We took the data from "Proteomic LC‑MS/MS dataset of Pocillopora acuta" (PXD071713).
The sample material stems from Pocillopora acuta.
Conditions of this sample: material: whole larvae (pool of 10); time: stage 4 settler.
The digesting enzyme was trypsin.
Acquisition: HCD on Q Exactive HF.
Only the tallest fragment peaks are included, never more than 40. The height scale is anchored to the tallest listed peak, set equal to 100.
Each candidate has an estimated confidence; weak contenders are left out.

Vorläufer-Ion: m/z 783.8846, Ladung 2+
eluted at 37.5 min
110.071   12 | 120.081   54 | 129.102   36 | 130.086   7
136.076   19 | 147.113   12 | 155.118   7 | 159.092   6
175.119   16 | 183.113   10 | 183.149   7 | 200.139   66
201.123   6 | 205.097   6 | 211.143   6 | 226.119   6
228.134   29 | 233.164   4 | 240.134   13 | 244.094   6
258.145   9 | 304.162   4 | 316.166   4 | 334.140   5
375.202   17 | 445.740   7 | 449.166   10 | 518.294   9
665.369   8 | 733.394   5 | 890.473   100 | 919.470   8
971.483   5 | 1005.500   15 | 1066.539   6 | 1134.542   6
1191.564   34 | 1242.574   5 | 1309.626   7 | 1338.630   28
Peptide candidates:
1. EKNEFWC(cam)ALLEK | fairly high
Elemental formula: C71H107N17O21S | Precursor mass error: -0.1 ppm | Intensity explained: 26% | Bond coverage: 5 of 11 | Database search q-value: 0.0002 | Observed mass: 1565.755 Da
Ions assigned: 120.081 imm(F), 129.102 y1-H2O, 130.086 y1-NH3, 147.113 y1, 159.092 imm(W), 240.134 b2-H2O, 258.145 b2, 733.394 y6, 919.470 y7, 1066.539 y8, 1309.626 y10
Further peaks fit a co-eluting peptide: NLFGEDPQFTIER, charge 2, m/z 783.38; its peaks: 175.119 y1, 228.134 b2, 304.162 y2, 375.202 b3, 518.294 y4, 890.473 y7, 1005.500 y8, 1134.542 y9, 1191.564 y10, 1338.630 y11